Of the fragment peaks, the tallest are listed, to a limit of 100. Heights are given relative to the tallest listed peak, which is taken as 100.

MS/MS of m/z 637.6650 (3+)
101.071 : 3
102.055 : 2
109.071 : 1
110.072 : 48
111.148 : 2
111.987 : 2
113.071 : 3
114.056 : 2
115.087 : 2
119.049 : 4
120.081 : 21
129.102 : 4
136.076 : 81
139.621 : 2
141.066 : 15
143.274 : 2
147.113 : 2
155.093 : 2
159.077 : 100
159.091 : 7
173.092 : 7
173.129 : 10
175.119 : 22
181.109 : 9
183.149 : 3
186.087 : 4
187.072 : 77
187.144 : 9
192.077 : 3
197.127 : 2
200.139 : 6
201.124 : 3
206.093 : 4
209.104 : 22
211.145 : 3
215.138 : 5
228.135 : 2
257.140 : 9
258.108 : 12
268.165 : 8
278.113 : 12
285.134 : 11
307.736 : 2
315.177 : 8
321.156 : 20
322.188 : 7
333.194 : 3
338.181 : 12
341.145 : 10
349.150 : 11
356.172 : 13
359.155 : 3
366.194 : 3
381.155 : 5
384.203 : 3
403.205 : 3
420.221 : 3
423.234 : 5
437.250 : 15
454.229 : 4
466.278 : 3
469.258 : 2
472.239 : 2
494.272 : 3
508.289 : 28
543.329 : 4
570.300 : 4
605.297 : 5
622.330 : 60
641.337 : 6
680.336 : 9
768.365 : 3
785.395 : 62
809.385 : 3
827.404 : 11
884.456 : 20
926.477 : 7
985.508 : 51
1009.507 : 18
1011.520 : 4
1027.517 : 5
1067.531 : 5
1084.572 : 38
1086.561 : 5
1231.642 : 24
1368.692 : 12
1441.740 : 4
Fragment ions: 175.119: y1 +R, 338.181: y2 +Y, 437.250: y3 +V, 508.289: y4 +A, 622.330: y5 +N, 785.395: y6 +Y, 884.456: y7 +V, 985.508: y8 +T, 1084.572: y9 +V, 1231.642: y10 +F, 1368.692: y11 +H, 187.072: b2 +DA, 258.108: b3 +A, 359.155: b4 +T, 472.239: b5 +I, 680.336: b7 +AH, 827.404: b8 +F, 926.477: b9 +V, 1027.517: b10 +T, 321.156: y2-NH3, 420.221: y3-NH3, 605.297: y5-NH3, 768.365: y6-NH3, 341.145: b4-H2O, 454.229: b5-H2O, 809.385: b8-H2O, 1009.507: b10-H2O, 159.077: a2, 173.092: internal AT, 173.129: internal VT-CO, 181.109: internal AH-CO, 186.087: internal NA, 187.144: internal TI-CO, 197.127: internal TI-H2O, 201.124: internal VT, 209.104: internal AH, 215.138: internal TI, 257.140: internal HF-CO, 278.113: internal YN, 285.134: internal HF, 322.188: internal IAH, 349.150: internal YNA, 356.172: internal AHF, 384.203: internal HFV, 423.234: internal TIAH, 469.258: internal IAHF, 110.072: imm(H), 120.081: imm(F), 136.076: imm(Y)
Ranking:
- DAATIAHFVTVYNAVYR, probability 0.99
PTMs: none | Precursor mass error: +2.4 ppm | Explained intensity: 87% | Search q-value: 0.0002

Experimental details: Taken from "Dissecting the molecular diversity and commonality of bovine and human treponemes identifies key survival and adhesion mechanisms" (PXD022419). The sample: organism: Treponema pedis; material: cell pellet. Enzyme used for proteolysis: trypsin. The mass spectrometer was Q Exactive.